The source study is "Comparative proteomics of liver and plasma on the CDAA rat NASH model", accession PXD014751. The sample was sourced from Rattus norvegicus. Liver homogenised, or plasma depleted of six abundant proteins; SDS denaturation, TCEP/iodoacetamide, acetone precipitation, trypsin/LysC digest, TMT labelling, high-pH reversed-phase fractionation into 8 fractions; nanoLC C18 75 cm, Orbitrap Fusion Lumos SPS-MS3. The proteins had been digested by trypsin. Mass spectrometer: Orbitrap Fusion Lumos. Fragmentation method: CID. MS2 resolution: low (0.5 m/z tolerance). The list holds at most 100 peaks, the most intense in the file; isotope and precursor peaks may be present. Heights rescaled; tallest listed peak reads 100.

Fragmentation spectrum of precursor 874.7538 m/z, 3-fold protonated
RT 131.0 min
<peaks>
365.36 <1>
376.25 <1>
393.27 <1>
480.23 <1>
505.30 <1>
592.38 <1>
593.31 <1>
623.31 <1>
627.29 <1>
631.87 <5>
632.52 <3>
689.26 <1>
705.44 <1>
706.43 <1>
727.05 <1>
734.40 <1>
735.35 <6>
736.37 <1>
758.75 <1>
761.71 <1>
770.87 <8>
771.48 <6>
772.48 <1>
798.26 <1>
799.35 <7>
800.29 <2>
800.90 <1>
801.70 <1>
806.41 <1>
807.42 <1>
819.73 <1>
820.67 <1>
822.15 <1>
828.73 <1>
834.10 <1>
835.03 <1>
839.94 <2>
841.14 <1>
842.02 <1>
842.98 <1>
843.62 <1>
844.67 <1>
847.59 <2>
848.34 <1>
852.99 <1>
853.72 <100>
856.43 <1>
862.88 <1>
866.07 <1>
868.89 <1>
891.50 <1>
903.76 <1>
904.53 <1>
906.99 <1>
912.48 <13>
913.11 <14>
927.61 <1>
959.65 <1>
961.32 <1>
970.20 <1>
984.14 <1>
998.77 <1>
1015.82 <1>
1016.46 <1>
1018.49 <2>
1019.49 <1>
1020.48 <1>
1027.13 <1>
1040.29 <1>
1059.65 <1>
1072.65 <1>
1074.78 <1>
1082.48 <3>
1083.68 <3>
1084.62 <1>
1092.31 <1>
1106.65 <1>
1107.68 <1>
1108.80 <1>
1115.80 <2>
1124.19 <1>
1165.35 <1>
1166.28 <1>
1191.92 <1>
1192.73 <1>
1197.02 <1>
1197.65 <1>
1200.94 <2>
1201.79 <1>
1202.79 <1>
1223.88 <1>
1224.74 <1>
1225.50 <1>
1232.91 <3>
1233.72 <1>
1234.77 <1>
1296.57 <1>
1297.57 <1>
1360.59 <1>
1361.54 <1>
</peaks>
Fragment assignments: y8++ 631.87 | y10++ +YD 770.87 | y13++ +APD 912.48 | b5+ 799.35 | b8+ +APD 1082.48 | b5+ iso1 800.29
Proposed peptide: [TMT6plex]-YSM[Oxidation]GDAPDYDRSQWLSEK[TMT6plex] - 0.90
Modified residues: a TMT 6/10/11-plex tag on the N-terminus, oxidation on M3 and a TMT 6/10/11-plex tag on K18
Chemical formula: C109[13C]8H174N26[15N]2O38S
Calculated mass: 2621.2474 Da
Precursor mass error: -3.0 ppm
Intensity explained: 17%
Bonds covered: 3 of 17
Neutral mass: 2621.240 Da
Residues the ladder does not order: Y1-D5, A6-D8, Y9-D10, R11-K18